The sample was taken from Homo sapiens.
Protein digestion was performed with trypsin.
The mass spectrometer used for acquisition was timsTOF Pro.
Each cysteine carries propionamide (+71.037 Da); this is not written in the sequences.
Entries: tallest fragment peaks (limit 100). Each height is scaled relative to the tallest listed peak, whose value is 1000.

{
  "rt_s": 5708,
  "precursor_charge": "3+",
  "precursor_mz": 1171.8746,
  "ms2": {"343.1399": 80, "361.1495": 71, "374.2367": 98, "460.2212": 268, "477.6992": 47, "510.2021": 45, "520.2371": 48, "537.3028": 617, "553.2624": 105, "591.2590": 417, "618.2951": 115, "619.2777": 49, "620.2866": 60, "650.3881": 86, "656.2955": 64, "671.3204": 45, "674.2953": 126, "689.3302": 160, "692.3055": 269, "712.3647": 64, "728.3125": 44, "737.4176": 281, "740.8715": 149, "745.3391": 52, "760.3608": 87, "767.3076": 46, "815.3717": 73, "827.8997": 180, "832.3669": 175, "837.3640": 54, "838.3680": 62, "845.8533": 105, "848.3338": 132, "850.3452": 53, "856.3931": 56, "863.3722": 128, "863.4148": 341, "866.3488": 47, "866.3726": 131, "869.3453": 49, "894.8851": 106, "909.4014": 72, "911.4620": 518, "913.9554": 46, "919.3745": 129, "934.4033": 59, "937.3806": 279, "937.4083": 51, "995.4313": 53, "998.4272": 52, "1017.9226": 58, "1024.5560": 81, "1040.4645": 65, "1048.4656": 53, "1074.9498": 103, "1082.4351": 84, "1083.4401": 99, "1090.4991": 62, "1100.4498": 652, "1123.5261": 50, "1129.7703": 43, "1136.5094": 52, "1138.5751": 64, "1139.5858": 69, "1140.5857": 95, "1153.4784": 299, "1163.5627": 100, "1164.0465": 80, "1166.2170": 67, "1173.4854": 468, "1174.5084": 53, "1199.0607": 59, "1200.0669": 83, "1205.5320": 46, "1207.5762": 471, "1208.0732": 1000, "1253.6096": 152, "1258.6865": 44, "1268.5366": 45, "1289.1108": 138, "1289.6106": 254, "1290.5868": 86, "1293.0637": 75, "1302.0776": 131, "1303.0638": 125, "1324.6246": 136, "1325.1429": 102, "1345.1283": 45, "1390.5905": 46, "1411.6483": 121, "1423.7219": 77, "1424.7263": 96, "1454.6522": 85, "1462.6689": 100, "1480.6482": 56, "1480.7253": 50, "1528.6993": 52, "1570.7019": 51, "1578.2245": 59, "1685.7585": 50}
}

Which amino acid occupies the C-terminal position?
Lysine, K.

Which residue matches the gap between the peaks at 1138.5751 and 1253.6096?
With a residue mass of 115.0269, aspartate (D) matches the gap of 115.0345.

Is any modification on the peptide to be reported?
Nope.

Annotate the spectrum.
374.24 = y3; 537.30 = y4; 650.39 = y5; 737.42 = y6; 911.46 = y7; 1024.56 = y8; 1138.58 = y9; 1253.61 = y10; 1423.72 = y12; 712.36 = y12++; 1480.73 = y13; 740.87 = y13++; 827.90 = y14++; 863.41 = y15++; 1123.53 = y20++; 1207.58 = y22++; 1289.11 = y23++; 1324.62 = y24++; 1411.65 = y25++; 361.15 = b3; 460.22 = b4; 591.26 = b5; 692.31 = b6; 866.35 = b7; 937.38 = b8; 1100.45 = b9; 1268.54 = b11; 1199.06 = y22-NH3++; 343.14 = b3-H2O; 674.30 = b6-H2O; 848.33 = b7-H2O; 919.37 = b8-H2O; 1082.44 = b9-H2O; 1153.48 = b10-H2O; 510.20 = internal TCAY; 1083.44 = b9-H2O iso1; 1139.59 = y9 iso1; 1140.59 = y9 iso2; 1208.07 = y22++ iso1; 1289.61 = y23++ iso1; 1424.73 = y12 iso1

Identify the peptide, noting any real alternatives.
SSWVMTCAYAPSGNYVACGGLDNICSIYNLK (prob. 0.99)